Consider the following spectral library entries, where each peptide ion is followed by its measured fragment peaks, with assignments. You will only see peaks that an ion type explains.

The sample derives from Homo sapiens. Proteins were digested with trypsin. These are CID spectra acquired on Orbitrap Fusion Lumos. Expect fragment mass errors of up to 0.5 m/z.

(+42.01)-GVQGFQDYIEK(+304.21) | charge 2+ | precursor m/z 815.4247
356.2/47% a4, 384.2/20% b4, 451.4/64% y1, 452.3/23% y1 isotope, 531.3/27% b5,
532.3/9% b5 isotope, 562.4/19% y2-H2O, 580.4/100% y2, 652.8/9% y8 2+, 675.4/8% y3-H2O,
693.5/36% y3, 716.4/11% y9 2+, 774.4/19% b7, 856.5/12% y4, 857.4/8% y4 isotope,
937.4/36% b8, 971.6/26% y5, 1050.5/46% b9, 1099.7/10% y6
Conf.: 99%

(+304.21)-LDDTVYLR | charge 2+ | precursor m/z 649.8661
418.4/13% b1, 434.3/23% y3-NH3, 451.3/41% y3, 452.3/7% y3 isotope, 533.3/100% b2,
534.2/12% b2 isotope, 640.9/43% p-H2O 2+, 731.6/7% b4-H2O, 748.4/6% y6-H2O, 749.4/12% b4,
750.5/6% b4 isotope, 766.5/83% y6, 767.4/22% y6 isotope, 830.4/6% b5-H2O, 848.5/58% b5,
849.5/15% b5 isotope, 881.5/15% y7, 1011.5/29% b6, 1012.6/6% b6 isotope, 1124.7/33% b7,
1125.6/10% b7 isotope
Conf.: 98%